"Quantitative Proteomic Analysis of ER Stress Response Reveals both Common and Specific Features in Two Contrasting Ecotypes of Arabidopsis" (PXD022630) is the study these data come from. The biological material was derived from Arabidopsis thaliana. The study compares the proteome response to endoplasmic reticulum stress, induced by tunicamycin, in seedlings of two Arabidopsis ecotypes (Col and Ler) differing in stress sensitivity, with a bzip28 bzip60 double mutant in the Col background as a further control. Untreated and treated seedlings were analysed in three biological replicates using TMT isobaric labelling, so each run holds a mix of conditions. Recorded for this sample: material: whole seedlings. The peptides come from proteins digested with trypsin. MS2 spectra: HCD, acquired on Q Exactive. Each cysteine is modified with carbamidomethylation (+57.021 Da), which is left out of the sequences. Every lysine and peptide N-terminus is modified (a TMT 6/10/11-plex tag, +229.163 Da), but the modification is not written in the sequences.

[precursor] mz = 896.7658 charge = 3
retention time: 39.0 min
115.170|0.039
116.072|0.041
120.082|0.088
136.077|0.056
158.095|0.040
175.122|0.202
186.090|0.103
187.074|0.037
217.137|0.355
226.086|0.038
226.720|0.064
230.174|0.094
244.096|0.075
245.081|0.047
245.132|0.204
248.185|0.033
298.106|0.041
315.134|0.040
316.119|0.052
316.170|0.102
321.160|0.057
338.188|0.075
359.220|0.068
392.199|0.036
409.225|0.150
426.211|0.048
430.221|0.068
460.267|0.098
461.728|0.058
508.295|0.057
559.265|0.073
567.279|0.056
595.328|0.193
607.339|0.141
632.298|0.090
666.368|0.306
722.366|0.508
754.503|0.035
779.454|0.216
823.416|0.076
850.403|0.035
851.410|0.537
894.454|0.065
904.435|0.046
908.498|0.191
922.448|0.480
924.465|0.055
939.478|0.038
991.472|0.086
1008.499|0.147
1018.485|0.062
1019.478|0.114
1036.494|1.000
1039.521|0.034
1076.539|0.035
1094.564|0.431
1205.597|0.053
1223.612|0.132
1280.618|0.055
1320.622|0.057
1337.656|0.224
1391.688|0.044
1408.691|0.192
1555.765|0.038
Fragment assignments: y1 +R 175.122, y2 +Y 338.188, y3 +A 409.225, y4 +V 508.295, y5 +S 595.328, y6 +A 666.368, y7 +I 779.454, y8 +E 908.498, y10 +GE 1094.564, y11 +E 1223.612, y12 +N 1337.656, y13 +A 1408.691, y14 +F 1555.765, b1 +E 359.220, b2 +T 460.267, b3 +F 607.339, b4 +D 722.366, b5 +E 851.410, b6 +A 922.448, b7 +N 1036.494, b9 +PF 1280.618, y1-NH3 158.095, y2-NH3 321.160, y3-NH3 392.199, y11-H2O 1205.597, y12-NH3 1320.622, b6-H2O 904.435, b7-H2O 1018.485, a5 823.416, a6 894.454, a7 1008.499, internal-AN 186.090, internal-EG 187.074, internal-PF-CO 217.137, internal-NE-H2O 226.086, internal-NE 244.096, internal-DE 245.081, internal-PF 245.132, internal-DEA-H2O 298.106, internal-EAN 315.134, internal-DEA 316.119, internal-PFA 316.170, internal-ANPF 430.221, internal-PFANE 559.265, immonium F 120.082, immonium Y 136.077, whole tag 230.174
Shortlist: {"ETFDEANPFANEGEEIASVAYR": 0.99}
Mods: only the fixed ones | Chemical formula: C115[13C]4H175N28[15N]O42 | Theoretical neutral mass: 2687.2554 Da | Mass error: +7.5 ppm | Explained intensity: 89% | Bonds covered: 20 of 21 | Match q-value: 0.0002